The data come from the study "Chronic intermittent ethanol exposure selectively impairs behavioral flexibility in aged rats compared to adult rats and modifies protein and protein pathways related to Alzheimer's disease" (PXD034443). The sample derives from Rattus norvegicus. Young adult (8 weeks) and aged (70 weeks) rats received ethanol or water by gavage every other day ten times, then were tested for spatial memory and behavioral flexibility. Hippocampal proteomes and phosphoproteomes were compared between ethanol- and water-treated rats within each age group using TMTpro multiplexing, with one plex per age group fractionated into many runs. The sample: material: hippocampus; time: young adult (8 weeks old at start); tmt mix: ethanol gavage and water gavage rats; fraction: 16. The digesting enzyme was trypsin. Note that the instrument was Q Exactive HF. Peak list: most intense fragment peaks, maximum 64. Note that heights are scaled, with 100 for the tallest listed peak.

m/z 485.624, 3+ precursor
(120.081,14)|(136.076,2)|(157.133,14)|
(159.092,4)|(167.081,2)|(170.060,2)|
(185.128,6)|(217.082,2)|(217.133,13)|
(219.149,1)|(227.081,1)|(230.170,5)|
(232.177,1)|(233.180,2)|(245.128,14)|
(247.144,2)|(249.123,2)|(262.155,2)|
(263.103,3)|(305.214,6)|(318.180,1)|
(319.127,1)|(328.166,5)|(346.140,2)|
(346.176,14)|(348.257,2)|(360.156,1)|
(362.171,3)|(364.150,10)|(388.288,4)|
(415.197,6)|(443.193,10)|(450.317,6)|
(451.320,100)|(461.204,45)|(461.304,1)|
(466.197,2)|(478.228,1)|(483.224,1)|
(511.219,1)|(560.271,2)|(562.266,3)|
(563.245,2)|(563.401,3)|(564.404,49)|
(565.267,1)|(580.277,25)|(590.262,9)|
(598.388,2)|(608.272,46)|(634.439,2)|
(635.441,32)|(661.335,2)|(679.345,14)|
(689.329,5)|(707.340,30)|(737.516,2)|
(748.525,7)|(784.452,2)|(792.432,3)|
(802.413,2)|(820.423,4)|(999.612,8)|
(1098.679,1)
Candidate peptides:
#1 PFTDFVLALK[TMTpro] [very strong, 99%]
Formula: C65[13C]7H112N12[15N]2O17
Calculated mass: 1453.8505 Da
Matched intensity: 86%
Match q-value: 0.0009
Taxon: Rattus norvegicus
Observed mass: 1453.850 Da
Fragment assignments: 451.320 is y1 | 564.404 is y2 | 635.441 is y3 | 748.525 is y4 | 245.128 is b2 | 346.176 is b3 | 461.204 is b4 | 608.272 is b5 | 707.340 is b6 | 820.423 is b7 | 328.166 is b3-H2O | 443.193 is b4-H2O | 590.262 is b5-H2O | 689.329 is b6-H2O | 802.413 is b7-H2O | 217.133 is a2 | 318.180 is a3 | 580.277 is a5 | 679.345 is a6 | 792.432 is a7 | 157.133 is LA-CO internal | 185.128 is LA internal | 217.082 is TD internal | 219.149 is FV-CO internal | 247.144 is FV internal | 249.123 is FT internal | 263.103 is DF internal | 346.140 is FTD-H2O internal | 362.171 is DFV internal | 364.150 is FTD internal | 511.219 is FTDF internal | 120.081 is immonium F | 305.214 is tag ion